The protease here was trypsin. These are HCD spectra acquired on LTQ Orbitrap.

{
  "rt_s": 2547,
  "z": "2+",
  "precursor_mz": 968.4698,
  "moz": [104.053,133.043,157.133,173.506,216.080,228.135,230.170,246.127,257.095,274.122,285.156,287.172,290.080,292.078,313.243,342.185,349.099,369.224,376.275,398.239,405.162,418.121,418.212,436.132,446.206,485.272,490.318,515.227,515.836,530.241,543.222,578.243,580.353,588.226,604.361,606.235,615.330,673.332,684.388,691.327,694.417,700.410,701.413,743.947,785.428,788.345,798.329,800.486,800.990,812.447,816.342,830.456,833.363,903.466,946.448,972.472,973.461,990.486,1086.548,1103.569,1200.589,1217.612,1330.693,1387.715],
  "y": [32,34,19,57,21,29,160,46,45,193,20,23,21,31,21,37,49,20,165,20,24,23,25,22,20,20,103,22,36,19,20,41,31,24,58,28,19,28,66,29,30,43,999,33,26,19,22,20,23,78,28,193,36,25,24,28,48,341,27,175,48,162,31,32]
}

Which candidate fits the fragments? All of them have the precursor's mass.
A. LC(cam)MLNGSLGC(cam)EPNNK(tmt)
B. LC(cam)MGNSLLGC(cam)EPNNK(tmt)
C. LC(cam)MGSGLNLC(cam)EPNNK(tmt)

C fits best.

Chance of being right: 0.99
Ion assignments:
mz,ion
376.275,y1
490.318,y2
604.361,y3
701.413,y4
830.456,y5
990.486,y6
1103.569,y7
1217.612,y8
1330.693,y9
1387.715,y10
274.122,b2
405.162,b3
606.235,b6
833.363,b8
946.448,b9
684.388,y4-NH3
812.447,y5-H2O
972.472,y6-H2O
973.461,y6-NH3
1086.548,y7-NH3
1200.589,y8-NH3
588.226,b6-H2O
816.342,b8-NH3
246.127,a2
578.243,a6
228.135,int. LN
285.156,int. GLN
290.080,int. C(cam)E
292.078,int. C(cam)M
349.099,int. C(cam)MG
398.239,int. GLNL
436.132,int. C(cam)MGS
104.053,imm(M)
133.043,imm(C(cam))
230.170,intact tag